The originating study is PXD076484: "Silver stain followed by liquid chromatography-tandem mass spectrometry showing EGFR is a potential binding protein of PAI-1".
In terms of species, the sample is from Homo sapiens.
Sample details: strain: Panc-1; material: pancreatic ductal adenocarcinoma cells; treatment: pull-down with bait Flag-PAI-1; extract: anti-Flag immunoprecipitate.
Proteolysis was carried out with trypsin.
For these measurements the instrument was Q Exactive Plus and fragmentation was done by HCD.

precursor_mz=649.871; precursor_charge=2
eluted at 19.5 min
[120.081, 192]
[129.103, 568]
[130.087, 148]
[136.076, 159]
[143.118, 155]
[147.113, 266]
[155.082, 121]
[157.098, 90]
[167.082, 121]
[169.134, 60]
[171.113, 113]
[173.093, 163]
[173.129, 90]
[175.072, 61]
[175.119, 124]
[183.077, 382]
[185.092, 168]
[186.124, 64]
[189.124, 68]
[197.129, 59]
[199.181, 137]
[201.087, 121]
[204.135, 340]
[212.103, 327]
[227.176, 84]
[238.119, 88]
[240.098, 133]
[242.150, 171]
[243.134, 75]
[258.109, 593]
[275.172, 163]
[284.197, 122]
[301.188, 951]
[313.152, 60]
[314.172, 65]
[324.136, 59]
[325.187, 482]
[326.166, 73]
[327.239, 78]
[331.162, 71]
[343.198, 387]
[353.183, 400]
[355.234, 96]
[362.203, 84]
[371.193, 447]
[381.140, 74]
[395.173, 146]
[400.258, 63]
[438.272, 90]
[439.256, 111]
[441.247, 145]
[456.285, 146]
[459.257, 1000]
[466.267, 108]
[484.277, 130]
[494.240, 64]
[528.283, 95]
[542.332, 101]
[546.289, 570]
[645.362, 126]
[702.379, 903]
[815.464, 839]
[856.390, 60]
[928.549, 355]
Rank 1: EAGLILGVSPSAGK
Confidence: near certain, 99%
Lower-ranked matches: -
Formula: C57H99N15O19 | Theoretical neutral mass: 1297.7242 Da | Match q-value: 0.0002 | Protein's organism: Homo sapiens | Order not shown by the fragments: E1-A2
Matched peaks:
  129.103 y1-H2O
  130.087 y1-NH3
  143.118 int GL-CO
  147.113 y1
  157.098 int GV
  167.082 int SP-H2O
  171.113 int GL
  173.093 a2
  183.077 b2-H2O
  185.092 int SP
  186.124 y2-H2O
  199.181 int LI-CO
  201.087 b2
  204.135 y2
  227.176 int LI
  240.098 b3-H2O
  242.150 int AGL
  258.109 b3
  275.172 y3
  284.197 int GLI
  313.152 int PSAG
  343.198 a4
  353.183 b4-H2O
  355.234 int AGLI
  362.203 y4
  371.193 b4
  441.247 y5-H2O
  456.285 a5
  459.257 y5
  466.267 b5-H2O
  484.277 b5
  528.283 y6-H2O
  546.289 y6
  645.362 y7
  702.379 y8
  815.464 y9
  928.549 y10